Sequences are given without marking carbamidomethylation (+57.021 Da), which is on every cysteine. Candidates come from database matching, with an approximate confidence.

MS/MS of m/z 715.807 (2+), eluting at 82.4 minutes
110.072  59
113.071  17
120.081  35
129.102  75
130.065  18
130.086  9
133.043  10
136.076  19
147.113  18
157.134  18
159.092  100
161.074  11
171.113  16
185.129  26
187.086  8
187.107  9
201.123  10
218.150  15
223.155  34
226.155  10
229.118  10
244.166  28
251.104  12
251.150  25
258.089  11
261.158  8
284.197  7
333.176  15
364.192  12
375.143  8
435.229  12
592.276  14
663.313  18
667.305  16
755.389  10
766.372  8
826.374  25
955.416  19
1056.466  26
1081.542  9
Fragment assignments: y1-H2O 129.10 | y1-NH3 130.09 | imm. C(cam) 133.04 | imm. Y 136.08 | y1 147.11 | imm. W 159.09 | a2 161.07 | y2-NH3 201.12 | y2 218.15 | y3 333.18 | y5 592.28 | y6 663.31 | y7 826.37 | y8 955.42 | y9 1056.47
Peptide call: GMWTEYACVDAK (secure, 99%)
Mods: only the fixed ones | Theoretical neutral mass: 1429.6006 Da | Cleavages seen: 8 of 11 | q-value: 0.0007 | Neutral mass: 1429.599 Da | Peptide ends: one end was not made by the enzyme | Stretches of unproven order: G1-W3, C8-V9

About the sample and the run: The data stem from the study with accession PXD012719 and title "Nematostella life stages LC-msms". The sample is from Nematostella vectensis. Digestion was done with trypsin. Data were collected with HCD fragmentation on Q Exactive.